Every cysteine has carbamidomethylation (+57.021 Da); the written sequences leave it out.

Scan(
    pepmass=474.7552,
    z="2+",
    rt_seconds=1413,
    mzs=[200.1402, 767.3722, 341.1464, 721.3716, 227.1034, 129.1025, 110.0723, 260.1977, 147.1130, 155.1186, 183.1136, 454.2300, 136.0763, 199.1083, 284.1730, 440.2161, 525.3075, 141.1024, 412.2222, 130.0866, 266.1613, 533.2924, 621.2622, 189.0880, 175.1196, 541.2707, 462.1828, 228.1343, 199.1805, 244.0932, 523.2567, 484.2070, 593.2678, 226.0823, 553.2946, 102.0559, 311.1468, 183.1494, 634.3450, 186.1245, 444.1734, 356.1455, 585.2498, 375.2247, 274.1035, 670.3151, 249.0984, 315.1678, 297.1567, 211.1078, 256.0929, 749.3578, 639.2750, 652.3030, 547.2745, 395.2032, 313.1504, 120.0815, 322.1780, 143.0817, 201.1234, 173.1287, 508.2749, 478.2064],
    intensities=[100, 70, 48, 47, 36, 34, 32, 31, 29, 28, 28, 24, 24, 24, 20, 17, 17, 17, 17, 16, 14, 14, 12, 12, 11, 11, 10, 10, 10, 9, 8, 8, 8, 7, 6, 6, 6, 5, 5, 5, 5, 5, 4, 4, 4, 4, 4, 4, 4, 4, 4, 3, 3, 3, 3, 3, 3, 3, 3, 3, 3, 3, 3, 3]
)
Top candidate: NISTGTDIK - 99%
Modified residues: none
Formula: C39H69N11O16
Calculated mass: 947.4924 Da
Error: +3.7 ppm
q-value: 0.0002
Neutral mass: 947.496 Da
Residues the ladder does not order: N1-I2, G5-T6
Ions assigned: y1+ 147.11; y2+ 260.20; y3+ 375.22; y5+ 533.29; y6+ 634.35; y7+ 721.37; b2+ 228.13; b3+ 315.17; y1-H2O+ 129.10; y1-NH3+ 130.09; b2-NH3+ 211.11; b3-H2O+ 297.16; a2+ 200.14; internal GTD-H2O 256.09; internal GTD 274.10

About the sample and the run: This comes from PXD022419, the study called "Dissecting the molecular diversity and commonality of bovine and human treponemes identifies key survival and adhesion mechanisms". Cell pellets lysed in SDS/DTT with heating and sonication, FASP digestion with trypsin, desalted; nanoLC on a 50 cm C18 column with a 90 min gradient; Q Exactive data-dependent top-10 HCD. Sample details: material: cell pellet. Peptides were produced with trypsin as the protease. Note that the instrument was Q Exactive.